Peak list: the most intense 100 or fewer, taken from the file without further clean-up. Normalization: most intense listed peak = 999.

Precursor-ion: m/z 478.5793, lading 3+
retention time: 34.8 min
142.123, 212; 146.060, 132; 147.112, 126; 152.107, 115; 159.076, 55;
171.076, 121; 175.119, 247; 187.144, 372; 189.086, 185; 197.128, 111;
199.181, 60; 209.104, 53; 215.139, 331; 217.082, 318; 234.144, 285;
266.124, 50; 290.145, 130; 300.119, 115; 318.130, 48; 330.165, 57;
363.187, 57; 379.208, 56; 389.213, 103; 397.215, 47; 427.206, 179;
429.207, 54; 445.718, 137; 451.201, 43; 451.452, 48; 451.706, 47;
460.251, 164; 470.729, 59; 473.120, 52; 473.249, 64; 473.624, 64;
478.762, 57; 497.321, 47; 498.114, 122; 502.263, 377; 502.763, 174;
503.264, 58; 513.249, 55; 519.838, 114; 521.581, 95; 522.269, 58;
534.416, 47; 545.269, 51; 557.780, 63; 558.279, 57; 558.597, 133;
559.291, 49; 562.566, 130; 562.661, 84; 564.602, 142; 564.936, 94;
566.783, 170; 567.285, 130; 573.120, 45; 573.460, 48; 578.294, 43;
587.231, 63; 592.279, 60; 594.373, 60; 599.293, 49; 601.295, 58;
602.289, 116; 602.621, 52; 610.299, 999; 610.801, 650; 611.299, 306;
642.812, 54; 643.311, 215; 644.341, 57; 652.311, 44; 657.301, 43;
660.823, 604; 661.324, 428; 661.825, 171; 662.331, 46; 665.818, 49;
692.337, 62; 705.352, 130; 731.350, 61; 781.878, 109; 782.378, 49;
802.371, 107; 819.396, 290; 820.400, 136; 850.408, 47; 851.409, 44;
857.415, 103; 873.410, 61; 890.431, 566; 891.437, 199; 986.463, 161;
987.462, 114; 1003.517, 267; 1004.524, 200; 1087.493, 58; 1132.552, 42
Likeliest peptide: LTSELANARDESK
Probability: 0.99
Modified residues: none
Elemental formula: C58H100N18O24
Intensity explained: 63%
Cleavages seen: 10 of 12
Source protein: Moesin (MSN, P26038)
Protein positions: 525-537
Organism: Homo sapiens
Observed mass: 1432.716 Da
Peak assignments:
610.299: y11^2
610.801: y11^2 iso1
660.823: y12^2
890.431: y8
661.324: y12^2 iso1
502.263: y9^2
187.144: a2
215.139: b2
217.082: int(SE)
611.299: y11^2 iso2
819.396: y7
234.144: y2
1003.517: y9
1004.524: y9 iso1
891.437: y8 iso1
189.086: int(TS)
502.763: y9^2 iso1
661.825: y12^2 iso2
566.783: y10^2
445.718: y8^2
820.400: y7 iso1
705.352: y6
567.285: y10^2 iso1
147.112: y1
171.076: int(TS-H2O)
300.119: int(TSE-H2O)
197.128: b2-H2O
802.371: y7-NH3
557.780: y10-H2O^2
873.410: y8-NH3
592.279: b11-NH3^2
503.264: y9^2 iso2
601.295: y11-H2O^2
363.187: y3
330.165: int(SEL)
558.279: y10-H2O^2 iso1
318.130: int(TSE)
662.331: y12^2 iso3
652.311: y12-NH3^2
1132.552: y10

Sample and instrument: The sample was obtained from Homo sapiens. Experimental condition: strain: NB4; material: cells; medium: RPMI-1640; method: label-free nanoLC-MS/MS, Q Exactive, Top10 HCD. Dissociation method: HCD.